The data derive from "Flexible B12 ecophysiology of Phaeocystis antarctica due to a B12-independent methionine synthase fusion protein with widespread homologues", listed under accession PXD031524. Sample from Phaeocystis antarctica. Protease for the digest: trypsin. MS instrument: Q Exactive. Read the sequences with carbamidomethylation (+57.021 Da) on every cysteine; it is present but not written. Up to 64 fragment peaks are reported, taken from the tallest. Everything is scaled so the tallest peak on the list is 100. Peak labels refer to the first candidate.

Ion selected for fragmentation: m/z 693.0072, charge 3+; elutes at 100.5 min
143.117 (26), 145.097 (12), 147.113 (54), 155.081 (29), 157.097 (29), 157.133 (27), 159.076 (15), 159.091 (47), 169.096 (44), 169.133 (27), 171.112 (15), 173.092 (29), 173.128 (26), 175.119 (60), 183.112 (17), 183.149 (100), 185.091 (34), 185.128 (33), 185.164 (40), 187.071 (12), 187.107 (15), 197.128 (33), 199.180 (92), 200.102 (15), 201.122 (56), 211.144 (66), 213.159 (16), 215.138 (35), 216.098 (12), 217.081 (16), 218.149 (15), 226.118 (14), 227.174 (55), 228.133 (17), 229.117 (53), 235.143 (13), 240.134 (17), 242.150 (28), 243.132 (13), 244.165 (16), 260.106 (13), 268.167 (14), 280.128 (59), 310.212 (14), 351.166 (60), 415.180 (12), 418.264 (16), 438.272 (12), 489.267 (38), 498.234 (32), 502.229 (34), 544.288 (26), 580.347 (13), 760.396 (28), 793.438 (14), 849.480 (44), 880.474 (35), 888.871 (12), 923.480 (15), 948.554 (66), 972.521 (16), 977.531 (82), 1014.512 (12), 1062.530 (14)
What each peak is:
m/z 147.113: y1 +K
m/z 418.264: y4 +TGI
m/z 793.438: y7 +VFE
m/z 880.474: y8 +S
m/z 977.531: y9 +P
m/z 489.267: y9++
m/z 280.128: b3 +[Gln->pyro-Glu]-QAP
m/z 351.166: b4 +A
m/z 498.234: b5 +F
m/z 201.122: y4-NH3++
m/z 155.081: a2
m/z 240.134: internal APA
m/z 415.180: internal ADLD
m/z 502.229: internal PAFAD
Candidates:
  [Gln->pyro-Glu]-QAPAFADLDTSPSVFETGIK, 90%
Mods: cyclisation to pyroglutamate on the N-terminus | Calculated monoisotopic mass: 2076.0052 Da | Precursor error: -2.6 ppm | Matched intensity: 27% | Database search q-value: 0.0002 | Species: Phaeocystis antarctica | Residues whose order the peaks leave open: Q1-P3, A6-S11, V14-E16, T17-I19